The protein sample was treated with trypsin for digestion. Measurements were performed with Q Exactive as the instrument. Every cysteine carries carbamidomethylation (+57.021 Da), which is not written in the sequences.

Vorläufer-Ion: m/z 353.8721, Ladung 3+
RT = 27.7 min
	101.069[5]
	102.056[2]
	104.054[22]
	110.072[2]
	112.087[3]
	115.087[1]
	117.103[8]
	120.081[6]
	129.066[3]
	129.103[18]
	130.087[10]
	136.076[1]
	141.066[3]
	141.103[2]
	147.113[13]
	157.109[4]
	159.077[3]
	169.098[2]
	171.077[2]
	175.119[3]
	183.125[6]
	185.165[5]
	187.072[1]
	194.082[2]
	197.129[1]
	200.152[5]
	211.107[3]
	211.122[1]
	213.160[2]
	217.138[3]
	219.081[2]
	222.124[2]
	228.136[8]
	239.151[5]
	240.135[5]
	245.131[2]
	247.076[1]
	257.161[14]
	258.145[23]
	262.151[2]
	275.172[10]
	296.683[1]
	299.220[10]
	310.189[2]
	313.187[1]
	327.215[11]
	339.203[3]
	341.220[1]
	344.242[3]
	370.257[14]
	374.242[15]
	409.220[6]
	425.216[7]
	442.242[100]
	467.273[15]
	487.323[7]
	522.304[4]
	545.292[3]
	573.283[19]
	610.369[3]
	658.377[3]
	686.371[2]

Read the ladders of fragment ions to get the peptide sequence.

The neutral mass is 1058.594 Da for the 3+ precursor at m/z 353.8721.

Series: y; read from: C-terminus; start: water plus a proton (19.018):
y1 147.113: +128.095 = K
y2 275.172: +128.059 = Q
y3 374.242: +99.070 = V
y4 487.323: +113.081 = L/I
Whole peptide (MH+) minus the last y ion: 572.28 = residues not identified by this step

b ladder, starting at 1.007 for a proton, read from the N-terminus:
b(n) 327.215: +326.208 = residues not identified by this step
b(n) 442.242: +115.027 = D
b(n) 573.283: +131.041 = M
b(n) 686.371: +113.088 = L/I
Subtracting water and the last b ion from MH+: 355.22 = residues not identified by this step

That gives (326.208 Da)DMLVQK; these steps do not settle the rest. L is written for L/I.

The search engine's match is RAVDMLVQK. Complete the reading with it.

- RAV: calculated 326.207, observed 326.208
Whole peptide: calculated 1058.591 Da, measured 1058.594.

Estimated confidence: 99%
Fragment assignments: 104.054 Imm-M, 112.087 Imm-R-17, 129.103 y1-18, 130.087 y1-17, 147.113 y1, 185.165 internal-LV-28, 200.152 a2, 211.122 b2-17, 213.160 internal-LV, 217.138 internal-ML-28, 219.081 internal-DM-28, 228.136 internal-VQ, 245.131 internal-ML, 247.076 internal-DM, 257.161 y2-18, 258.145 y2-17, 275.172 y2, 299.220 a3, 310.189 b3-17, 327.215 b3, 341.220 internal-LVQ, 374.242 y3, 425.216 b4-17, 442.242 b4, 487.323 y4, 545.292 a5, 573.283 b5, 658.377 a6, 686.371 b6